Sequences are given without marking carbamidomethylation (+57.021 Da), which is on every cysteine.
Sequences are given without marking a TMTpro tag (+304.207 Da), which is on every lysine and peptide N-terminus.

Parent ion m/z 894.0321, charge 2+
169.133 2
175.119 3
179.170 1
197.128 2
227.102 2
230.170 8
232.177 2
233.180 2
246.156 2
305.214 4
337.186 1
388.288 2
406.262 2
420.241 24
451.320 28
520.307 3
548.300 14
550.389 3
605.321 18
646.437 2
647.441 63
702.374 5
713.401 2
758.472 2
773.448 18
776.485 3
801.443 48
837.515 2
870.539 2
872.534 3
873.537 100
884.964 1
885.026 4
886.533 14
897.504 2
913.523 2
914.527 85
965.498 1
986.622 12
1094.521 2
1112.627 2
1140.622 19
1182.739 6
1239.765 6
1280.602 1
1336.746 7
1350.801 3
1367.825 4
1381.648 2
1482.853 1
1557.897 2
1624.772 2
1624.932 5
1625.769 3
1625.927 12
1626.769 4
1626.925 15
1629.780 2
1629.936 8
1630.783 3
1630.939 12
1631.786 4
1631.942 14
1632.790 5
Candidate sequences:
* N(+0.98)QGPVIPEPVK - 0.99
Precursor error: +0.6 ppm
Bond coverage: 10 of 10
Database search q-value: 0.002
Organism: Mus musculus
Observed mass: 1786.050 Da
Order not shown by the fragments: none
Identified fragments:
* 169.133 = int(PV-CO)
* 197.128 = int(PV)
* 227.102 = int(PE)
* 305.214 = tag ion
* 420.241 = b1
* 451.320 = y1
* 520.307 = a2
* 548.300 = b2
* 550.389 = y2
* 605.321 = b3
* 647.441 = y3
* 702.374 = b4
* 758.472 = y4-H2O
* 773.448 = a5
* 776.485 = y4
* 801.443 = b5
* 873.537 = y5
* 885.026 = parent-H2O 2+
* 886.533 = a6
* 897.504 = b6-NH3
* 914.527 = b6
* 986.622 = y6
* 1112.627 = a8
* 1140.622 = b8
* 1182.739 = y8
* 1239.765 = y9
* 1336.746 = b10
* 1350.801 = y10-NH3
* 1367.825 = y10

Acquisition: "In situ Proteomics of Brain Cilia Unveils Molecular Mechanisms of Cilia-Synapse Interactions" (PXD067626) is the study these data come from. Biological source: Mus musculus. Sample details: extract: streptavidin-enriched biotinylated proteins; fraction: fraction 5. Digestion protease: trypsin. Note that fragmentation was by HCD.